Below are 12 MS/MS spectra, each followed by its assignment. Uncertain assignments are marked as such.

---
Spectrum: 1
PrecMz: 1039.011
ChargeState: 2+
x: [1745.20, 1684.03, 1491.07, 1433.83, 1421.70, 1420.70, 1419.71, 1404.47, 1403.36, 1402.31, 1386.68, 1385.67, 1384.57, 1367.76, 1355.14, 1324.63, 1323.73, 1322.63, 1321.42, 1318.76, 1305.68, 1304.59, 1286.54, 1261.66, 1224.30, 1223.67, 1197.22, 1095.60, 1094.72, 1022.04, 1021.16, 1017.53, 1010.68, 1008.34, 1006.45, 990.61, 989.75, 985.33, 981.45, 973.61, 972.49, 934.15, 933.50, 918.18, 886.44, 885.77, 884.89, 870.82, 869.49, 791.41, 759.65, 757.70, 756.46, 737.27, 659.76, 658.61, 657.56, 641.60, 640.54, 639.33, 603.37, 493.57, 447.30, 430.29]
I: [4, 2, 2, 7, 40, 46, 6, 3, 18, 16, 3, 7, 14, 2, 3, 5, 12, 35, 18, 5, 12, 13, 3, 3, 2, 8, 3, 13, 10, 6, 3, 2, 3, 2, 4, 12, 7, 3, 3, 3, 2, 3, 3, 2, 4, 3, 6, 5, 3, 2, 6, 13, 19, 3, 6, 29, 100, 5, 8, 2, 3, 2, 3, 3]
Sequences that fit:
1. IVEASSGN(deam)GS(ph)PQLVPLNSVK: high
Peak identities: y4 = 447.30; y6 = 657.56; y7 = 756.46; y8 = 869.49; y10 = 1094.72; y11 = 1261.66; y12 = 1318.76; y13 = 1433.83; b13 = 1321.42; b14 = 1420.70; y4-NH3 = 430.29; y6-NH3 = 640.54; b13-H3PO4 = 1223.67; b13-NH3 = 1304.59; b14-H3PO4 = 1322.63; b15-H3PO4 = 1419.71; y6 M+1 = 658.61; b13-NH3 M+1 = 1305.68; b14-H3PO4 M+1 = 1323.73; b14 M+1 = 1421.70

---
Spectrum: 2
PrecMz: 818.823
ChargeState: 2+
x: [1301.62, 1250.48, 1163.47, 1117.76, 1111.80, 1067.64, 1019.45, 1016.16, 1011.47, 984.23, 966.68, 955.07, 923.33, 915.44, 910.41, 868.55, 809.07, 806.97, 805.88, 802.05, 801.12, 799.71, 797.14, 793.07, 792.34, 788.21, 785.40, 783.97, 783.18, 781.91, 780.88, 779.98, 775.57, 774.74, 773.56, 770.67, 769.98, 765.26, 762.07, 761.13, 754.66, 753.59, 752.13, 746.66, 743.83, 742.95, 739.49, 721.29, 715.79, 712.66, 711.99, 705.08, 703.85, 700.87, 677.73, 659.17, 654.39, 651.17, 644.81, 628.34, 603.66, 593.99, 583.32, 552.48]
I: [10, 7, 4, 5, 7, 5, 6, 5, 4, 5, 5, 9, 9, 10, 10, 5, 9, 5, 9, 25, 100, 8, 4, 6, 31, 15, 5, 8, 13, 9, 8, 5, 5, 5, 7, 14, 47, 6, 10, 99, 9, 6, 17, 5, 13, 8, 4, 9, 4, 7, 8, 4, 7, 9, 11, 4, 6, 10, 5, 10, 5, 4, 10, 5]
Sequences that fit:
1. APS(ph)PSTTNFAGSS(ph)PR: medium
2. APS(ph)PSTTNFAGS(ph)SPR: very low
The doubt is over which residue is modified.
Peak identities (top candidate): y5 = 583.32; y6 = 654.39; y7 = 801.12; y8 = 915.44; y12 = 1301.62; y10-H3PO4 = 1019.45; prec-H3PO4++ = 769.98; y7 M+1 = 802.05

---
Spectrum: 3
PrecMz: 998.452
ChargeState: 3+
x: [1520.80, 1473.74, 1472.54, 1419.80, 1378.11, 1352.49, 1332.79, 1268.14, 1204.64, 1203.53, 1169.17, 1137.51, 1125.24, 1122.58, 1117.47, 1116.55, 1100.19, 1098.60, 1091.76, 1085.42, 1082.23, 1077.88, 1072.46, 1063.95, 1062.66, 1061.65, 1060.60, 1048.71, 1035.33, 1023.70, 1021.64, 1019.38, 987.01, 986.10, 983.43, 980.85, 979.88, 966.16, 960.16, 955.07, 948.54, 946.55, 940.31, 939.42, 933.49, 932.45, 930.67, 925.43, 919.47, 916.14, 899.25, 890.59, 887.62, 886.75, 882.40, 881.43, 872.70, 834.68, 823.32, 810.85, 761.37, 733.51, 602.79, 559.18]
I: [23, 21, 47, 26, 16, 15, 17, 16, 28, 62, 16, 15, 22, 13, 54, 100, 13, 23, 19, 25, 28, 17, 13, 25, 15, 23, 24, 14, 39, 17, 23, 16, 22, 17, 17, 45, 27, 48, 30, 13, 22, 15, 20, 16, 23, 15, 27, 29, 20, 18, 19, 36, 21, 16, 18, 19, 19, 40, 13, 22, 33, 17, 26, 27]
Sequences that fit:
1. LS(ph)KSDNSLSSQFVTSESPANTAQQDSGK: very low
2. LSKS(ph)DNSLSSQFVTSESPANTAQQDSGK: very low
3. LSKSDNS(ph)LSSQFVTSESPANTAQQDSGK: very low
4. LSKSDNSLSS(ph)QFVTSESPANTAQQDSGK: very low
The doubt is over which residue is modified.
Peak identities (top candidate): y7 = 733.51; y8 = 834.68; y9 = 948.54; y10 = 1019.38; y11 = 1116.55; y12 = 1203.53; y13 = 1332.79; y14 = 1419.80; y15 = 1520.80; y16++ = 810.85; y20++ = 1035.33; y21++ = 1091.76; b8 = 925.43; b19++ = 1023.70; b25++ = 1352.49; y11-H2O = 1098.60; b17-H3PO4++ = 890.59; b21-H3PO4++ = 1082.23; prec-H3PO4+++ = 966.16; y11 M+1 = 1117.47; y12 M+1 = 1204.64

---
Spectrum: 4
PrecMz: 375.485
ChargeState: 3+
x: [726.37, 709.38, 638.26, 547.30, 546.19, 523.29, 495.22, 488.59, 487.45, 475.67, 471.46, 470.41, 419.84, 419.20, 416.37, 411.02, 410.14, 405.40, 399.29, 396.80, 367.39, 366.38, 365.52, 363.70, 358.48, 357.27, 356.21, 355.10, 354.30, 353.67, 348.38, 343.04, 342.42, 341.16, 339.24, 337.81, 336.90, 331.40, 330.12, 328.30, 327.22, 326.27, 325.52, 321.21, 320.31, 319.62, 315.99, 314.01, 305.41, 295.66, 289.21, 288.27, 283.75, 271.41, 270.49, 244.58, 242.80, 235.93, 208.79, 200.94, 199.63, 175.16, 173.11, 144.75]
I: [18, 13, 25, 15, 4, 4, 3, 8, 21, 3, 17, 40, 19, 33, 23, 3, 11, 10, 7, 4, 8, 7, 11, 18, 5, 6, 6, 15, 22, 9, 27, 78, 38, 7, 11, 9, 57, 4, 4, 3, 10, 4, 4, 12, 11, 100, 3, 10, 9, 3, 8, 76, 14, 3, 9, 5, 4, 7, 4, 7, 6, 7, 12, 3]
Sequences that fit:
1. LSN(deam)KAS(ph)TS(ph)R: medium
2. LSN(deam)KAS(ph)T(ph)SR: very low
3. LSN(deam)KAST(ph)S(ph)R: very low
The doubt is over which residue is modified.
Peak identities (top candidate): y1 = 175.16; y5++ = 341.16; y6++ = 405.40; b8++ = 475.67; a3 = 288.27; a2 or y3-H3PO4++ = 173.11; prec-H3PO4+++ = 343.04

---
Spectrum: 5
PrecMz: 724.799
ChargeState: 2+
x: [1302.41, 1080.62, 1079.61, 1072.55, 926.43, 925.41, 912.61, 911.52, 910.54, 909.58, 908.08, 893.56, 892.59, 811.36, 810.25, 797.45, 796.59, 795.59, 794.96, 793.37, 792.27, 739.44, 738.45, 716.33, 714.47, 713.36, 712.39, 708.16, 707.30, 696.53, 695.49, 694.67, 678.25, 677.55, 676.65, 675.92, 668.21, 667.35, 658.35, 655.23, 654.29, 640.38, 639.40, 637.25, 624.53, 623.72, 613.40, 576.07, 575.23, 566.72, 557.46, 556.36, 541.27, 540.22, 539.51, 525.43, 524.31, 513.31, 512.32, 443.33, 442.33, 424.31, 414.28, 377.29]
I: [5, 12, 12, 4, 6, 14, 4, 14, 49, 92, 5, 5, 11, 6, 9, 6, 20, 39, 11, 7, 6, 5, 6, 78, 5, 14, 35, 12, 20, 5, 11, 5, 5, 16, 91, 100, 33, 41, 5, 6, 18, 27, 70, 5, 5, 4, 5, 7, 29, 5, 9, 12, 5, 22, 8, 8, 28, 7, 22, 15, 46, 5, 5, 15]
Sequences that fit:
1. SDS(ph)GINGVDFTEK: fairly high
2. S(ph)DSGINGVDFTEK: very low
The doubt is over which residue is modified.
Peak identities (top candidate): y3 = 377.29; y4 = 524.31; y5 = 639.40; y6 = 738.45; y7 = 795.59; y8 = 909.58; y10 = 1079.61; b5 = 540.22; b6 = 654.29; b8 = 810.25; b9 = 925.41; b10 = 1072.55; b12 = 1302.41; b5-H3PO4 = 442.33; b6-H3PO4 = 556.36; b6-NH3 = 637.25; b7-H3PO4 = 613.40; b8-H3PO4 = 712.39; b8-NH3 = 793.37; prec-H3PO4++ = 675.92; b5-H3PO4 M+1 = 443.33; y4 M+1 = 525.43; b5 M+1 = 541.27; y5 M+1 = 640.38; b6 M+1 = 655.23; b8-H3PO4 M+1 = 713.36; y7 M+1 = 796.59; b8 M+1 = 811.36; y8 M+1 = 910.54; b9 M+1 = 926.43

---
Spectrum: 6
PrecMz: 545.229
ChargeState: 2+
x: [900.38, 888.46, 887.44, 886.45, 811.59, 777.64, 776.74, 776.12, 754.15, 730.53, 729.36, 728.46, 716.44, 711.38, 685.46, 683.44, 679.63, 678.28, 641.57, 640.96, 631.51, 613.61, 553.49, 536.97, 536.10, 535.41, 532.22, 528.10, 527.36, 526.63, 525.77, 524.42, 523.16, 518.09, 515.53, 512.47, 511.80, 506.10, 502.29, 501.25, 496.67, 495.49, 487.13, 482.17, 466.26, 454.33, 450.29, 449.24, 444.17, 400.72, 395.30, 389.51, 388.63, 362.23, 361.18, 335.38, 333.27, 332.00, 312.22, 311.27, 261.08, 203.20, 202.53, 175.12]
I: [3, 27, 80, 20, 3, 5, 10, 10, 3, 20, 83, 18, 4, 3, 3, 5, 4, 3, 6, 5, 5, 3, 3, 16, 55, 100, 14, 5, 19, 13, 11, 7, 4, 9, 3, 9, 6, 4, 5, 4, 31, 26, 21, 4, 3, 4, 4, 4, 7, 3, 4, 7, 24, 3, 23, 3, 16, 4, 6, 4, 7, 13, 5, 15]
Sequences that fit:
1. MAASS(ph)SSGRR: very low
2. MAASSSS(ph)GRR: very low
3. MAASSS(ph)SGRR: very low
The doubt is over which residue is modified.
Peak identities (top candidate): y6 = 729.36; y8 = 887.44; b2 = 203.20; b4 = 361.18; y6-H3PO4 = 631.51; y6-H2O = 711.38; a4 = 333.27; y1 or a2 = 175.12; prec-H3PO4++ = 496.67; prec-H2O++ = 536.10; b4 M+1 = 362.23; y6 M+1 = 730.53; y8 M+1 = 888.46

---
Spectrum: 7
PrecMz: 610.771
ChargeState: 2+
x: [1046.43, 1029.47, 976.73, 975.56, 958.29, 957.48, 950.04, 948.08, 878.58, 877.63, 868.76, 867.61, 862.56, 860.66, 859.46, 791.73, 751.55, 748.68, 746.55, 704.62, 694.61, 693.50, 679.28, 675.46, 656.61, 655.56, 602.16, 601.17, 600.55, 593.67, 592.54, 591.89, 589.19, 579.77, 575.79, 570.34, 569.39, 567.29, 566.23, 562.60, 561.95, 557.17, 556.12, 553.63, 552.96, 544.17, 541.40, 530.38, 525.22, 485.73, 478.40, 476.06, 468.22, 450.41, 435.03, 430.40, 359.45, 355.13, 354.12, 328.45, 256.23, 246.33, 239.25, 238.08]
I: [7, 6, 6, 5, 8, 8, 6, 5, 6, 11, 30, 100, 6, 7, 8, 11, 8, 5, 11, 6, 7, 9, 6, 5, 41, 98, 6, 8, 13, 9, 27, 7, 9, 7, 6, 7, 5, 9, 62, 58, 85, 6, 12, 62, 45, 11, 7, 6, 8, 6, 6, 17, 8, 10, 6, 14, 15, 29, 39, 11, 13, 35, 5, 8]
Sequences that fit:
1. N(deam)GT(ph)PDPQAIAR: high
Peak identities: y2 = 246.33; y3 = 359.45; y4 = 430.40; y6 = 655.56; y6++ = 328.45; y8 = 867.61; y10++ = 553.63; b3 = 354.12; b5 = 566.23; b8 = 862.56; b9 = 975.56; b10 = 1046.43; y5-NH3 = 541.40; y9-H3PO4++ = 476.06; b3-H3PO4 = 256.23; b5-H3PO4 = 468.22; b7-H3PO4 = 693.50; b9-H3PO4 = 877.63; b9-H2O = 957.48; b10-NH3 = 1029.47; prec-H3PO4++ = 561.95; b5 M+1 = 567.29; y6 M+1 = 656.61; y8 M+1 = 868.76; b9-H3PO4 M+1 = 878.58

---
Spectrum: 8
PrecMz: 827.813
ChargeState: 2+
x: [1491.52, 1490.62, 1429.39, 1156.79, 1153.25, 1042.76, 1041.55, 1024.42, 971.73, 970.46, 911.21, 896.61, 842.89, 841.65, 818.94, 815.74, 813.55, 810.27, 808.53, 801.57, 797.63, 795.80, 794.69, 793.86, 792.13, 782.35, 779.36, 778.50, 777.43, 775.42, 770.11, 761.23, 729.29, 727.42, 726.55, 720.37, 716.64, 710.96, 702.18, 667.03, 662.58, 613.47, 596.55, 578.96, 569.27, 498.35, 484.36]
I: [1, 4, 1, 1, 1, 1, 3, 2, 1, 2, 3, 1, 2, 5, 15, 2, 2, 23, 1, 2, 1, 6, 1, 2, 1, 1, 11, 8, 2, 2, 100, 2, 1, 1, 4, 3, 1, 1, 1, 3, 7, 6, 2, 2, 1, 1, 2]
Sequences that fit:
1. ESDS(ph)DAEDLEHAEK: low
2. ES(ph)DSDAEDLEHAEK: low
The doubt is over which residue is modified.
Peak identities (top candidate): y4 = 484.36; y5 = 613.47; y6 = 726.55; y7 = 841.65; y9 = 1041.55; y11++ = 662.58; b6-H2O = 667.03; b8-H2O = 911.21; b13-H2O = 1490.62; prec-H2O++ = 818.94; y6 M+1 = 727.42; b13-H2O M+1 = 1491.52

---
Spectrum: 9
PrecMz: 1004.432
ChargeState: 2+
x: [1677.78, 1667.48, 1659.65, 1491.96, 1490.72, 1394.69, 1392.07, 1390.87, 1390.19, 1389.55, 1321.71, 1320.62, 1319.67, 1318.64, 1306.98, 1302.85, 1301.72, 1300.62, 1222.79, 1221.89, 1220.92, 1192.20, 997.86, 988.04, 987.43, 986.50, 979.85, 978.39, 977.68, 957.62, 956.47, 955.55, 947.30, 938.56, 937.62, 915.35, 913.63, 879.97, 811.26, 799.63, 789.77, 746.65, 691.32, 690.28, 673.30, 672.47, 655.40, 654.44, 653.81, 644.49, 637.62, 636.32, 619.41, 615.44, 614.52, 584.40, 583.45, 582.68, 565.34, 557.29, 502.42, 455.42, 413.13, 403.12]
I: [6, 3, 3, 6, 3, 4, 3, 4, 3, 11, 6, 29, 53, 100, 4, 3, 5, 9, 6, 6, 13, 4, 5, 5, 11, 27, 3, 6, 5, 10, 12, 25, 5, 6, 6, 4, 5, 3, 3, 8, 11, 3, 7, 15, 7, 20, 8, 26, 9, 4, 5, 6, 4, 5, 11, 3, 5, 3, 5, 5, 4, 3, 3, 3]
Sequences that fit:
1. EATESTAPGS(ph)PTGQGPESPK: fairly high
Peak identities: y5 = 557.29; y6 = 614.52; y8 = 799.63; y13 = 1318.64; y14 = 1389.55; y15 = 1490.72; y16++ = 789.77; b6 = 619.41; b7 = 690.28; b14 = 1394.69; b17 = 1677.78; y13-H3PO4 = 1220.92; y13-H2O = 1300.62; b7-H2O = 672.47; b10-H3PO4 = 913.63; b17-H2O = 1659.65; prec-H3PO4++ = 955.55; y6 M+1 = 615.44; b7-H2O M+1 = 673.30; b7 M+1 = 691.32; y13-H3PO4 M+1 = 1221.89; y13 M+1 = 1319.67

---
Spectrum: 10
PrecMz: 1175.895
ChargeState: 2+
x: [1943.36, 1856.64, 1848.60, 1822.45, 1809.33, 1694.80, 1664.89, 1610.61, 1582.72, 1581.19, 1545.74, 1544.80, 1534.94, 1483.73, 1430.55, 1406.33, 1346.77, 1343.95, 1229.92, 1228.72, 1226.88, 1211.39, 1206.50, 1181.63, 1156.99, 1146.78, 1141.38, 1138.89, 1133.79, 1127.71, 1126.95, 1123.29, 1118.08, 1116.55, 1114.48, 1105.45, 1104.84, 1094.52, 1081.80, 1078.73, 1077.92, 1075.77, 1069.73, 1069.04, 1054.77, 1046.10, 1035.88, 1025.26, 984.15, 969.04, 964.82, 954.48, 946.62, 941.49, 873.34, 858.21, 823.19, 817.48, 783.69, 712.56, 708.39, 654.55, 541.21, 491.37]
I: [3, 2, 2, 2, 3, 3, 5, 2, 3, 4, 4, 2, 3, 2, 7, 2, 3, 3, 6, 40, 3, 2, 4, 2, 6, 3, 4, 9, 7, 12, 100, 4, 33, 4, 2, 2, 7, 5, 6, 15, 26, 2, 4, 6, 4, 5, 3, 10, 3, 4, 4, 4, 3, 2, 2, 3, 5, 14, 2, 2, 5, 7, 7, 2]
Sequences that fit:
1. SGPDS(ph)DS(ph)DSDGPQEYYTGGEK: low
2. S(ph)GPDSDS(ph)DSDGPQEYYTGGEK: low
3. S(ph)GPDS(ph)DSDSDGPQEYYTGGEK: very low
The doubt is over which residue is modified.
Peak identities (top candidate): y5 = 491.37; y6 = 654.55; y7 = 817.48; y8 = 946.62; y11 = 1228.72; y14 = 1545.74; b10 = 1123.29; y15-H2O = 1694.80; b6-H3PO4 = 541.21; b7-H3PO4 = 708.39; b8-H3PO4 = 823.19; b10-H3PO4 = 1025.26; b10-H2O = 1105.45; prec-H3PO4++ = 1126.95; y11 M+1 = 1229.92

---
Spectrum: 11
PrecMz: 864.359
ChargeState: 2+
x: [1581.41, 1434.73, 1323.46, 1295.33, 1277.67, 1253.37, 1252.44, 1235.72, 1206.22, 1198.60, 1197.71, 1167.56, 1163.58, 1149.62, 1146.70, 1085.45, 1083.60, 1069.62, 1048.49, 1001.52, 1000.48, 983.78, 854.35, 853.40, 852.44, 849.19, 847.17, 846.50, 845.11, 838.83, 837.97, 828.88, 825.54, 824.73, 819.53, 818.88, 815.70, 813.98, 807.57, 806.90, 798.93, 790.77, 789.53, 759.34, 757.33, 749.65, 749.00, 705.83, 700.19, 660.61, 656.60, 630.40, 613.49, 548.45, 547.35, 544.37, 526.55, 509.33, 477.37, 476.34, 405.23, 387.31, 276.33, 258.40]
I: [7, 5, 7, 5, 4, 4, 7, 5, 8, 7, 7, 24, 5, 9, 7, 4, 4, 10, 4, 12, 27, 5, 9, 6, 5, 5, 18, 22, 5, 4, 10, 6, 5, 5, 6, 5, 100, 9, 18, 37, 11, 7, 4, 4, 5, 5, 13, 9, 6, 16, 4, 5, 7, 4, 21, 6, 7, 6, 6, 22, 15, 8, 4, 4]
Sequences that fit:
1. SGSSNQS(ph)PNELAAEEK: high
Peak identities: y2 = 276.33; y3 = 405.23; y4 = 476.34; y5 = 547.35; y6 = 660.61; y7 = 789.53; y9 = 1000.48; y10 = 1167.56; y13++ = 749.00; b12 = 1252.44; b13 = 1323.46; y3-H2O = 387.31; y10-H3PO4 = 1069.62; y10-H2O = 1149.62; y11-H3PO4 = 1197.71; y11-H2O = 1277.67; b6-NH3 = 544.37; b7-H3PO4 = 630.40; b11-H3PO4 = 1083.60; b11-H2O = 1163.58; b14-H2O = 1434.73; prec-H3PO4++ = 815.70; y4 M+1 = 477.37; y5 M+1 = 548.45; y9 M+1 = 1001.52; b12 M+1 = 1253.37

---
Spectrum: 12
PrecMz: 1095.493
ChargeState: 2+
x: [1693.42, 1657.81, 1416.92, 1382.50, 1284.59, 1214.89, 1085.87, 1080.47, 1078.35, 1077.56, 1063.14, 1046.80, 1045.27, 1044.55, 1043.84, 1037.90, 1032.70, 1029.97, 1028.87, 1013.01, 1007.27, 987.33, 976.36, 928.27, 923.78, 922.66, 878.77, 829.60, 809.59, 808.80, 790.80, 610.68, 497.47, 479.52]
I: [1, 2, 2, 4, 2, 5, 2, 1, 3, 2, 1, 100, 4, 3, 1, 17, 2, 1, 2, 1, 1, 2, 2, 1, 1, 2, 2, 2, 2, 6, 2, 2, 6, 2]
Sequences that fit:
1. FSTVGS(ph)DSDEYNPTLPKPR: low
2. FS(ph)TVGSDSDEYNPTLPKPR: very low
3. FSTVGSDS(ph)DEYNPTLPKPR: very low
4. FST(ph)VGSDSDEYNPTLPKPR: very low
The doubt is over which residue is modified.
Peak identities (top candidate): y4 = 497.47; y5 = 610.68; y7 = 808.80; y10 = 1214.89; y12 = 1416.92; b9 = 976.36; b12 = 1382.50; b12-H3PO4 = 1284.59; a10 = 1077.56; prec-H3PO4++ = 1046.80

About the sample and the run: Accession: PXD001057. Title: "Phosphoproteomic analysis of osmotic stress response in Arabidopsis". The biological material was derived from Arabidopsis thaliana. The study identifies Arabidopsis proteins whose phosphorylation changes quickly after hyperosmotic stress (5 min of 0.3 M mannitol). Discovery runs used reciprocal 15N metabolic labeling, each run mixing a treated and a control sample. SCX fractions of the soluble fraction were TiO2-enriched and analysed on an LTQ Orbitrap; targeted SRM validation was done separately. The measurements were made on LTQ Orbitrap. Fragments were measured at unit resolution, so match them within 0.5 m/z.